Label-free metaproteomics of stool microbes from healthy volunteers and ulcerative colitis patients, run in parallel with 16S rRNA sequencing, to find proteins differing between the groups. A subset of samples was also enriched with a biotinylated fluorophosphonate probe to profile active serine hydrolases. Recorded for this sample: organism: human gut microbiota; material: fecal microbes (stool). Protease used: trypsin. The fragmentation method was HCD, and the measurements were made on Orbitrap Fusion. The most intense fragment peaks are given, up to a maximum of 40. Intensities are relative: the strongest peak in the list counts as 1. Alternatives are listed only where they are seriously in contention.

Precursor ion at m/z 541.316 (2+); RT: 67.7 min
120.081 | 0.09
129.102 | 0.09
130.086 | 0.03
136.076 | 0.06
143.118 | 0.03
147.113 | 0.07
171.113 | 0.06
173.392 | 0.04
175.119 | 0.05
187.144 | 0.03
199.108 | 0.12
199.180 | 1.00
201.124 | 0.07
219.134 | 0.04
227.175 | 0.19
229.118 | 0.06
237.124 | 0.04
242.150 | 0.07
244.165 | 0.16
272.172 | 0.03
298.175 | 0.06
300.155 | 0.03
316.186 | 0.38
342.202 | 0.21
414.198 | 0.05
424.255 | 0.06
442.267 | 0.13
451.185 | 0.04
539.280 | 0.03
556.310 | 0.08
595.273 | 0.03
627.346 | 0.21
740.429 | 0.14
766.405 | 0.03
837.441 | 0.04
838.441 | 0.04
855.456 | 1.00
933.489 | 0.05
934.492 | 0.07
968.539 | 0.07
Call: LIDIANPTPK
ID confidence: almost certain, 99%
Bonds covered: 8 of 9
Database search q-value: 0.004
Stretches of unproven order: P7-T8
Explained peaks:
y1: 147.113
y2: 244.165
y4: 442.267
y5: 556.310
y6: 627.346
y7: 740.429
y8: 855.456
y9: 968.539
b2: 227.175
b3: 342.202
y1-H2O: 129.102
y1-NH3: 130.086
y4-H2O: 424.255
y5-NH3: 539.280
y8-H2O: 837.441
a2: 199.180
internal PT-CO: 171.113
internal PT: 199.108
internal ID-CO: 201.124
internal ID: 229.118
internal DIA: 300.155
internal DIAN: 414.198
y8-H2O isotope: 838.441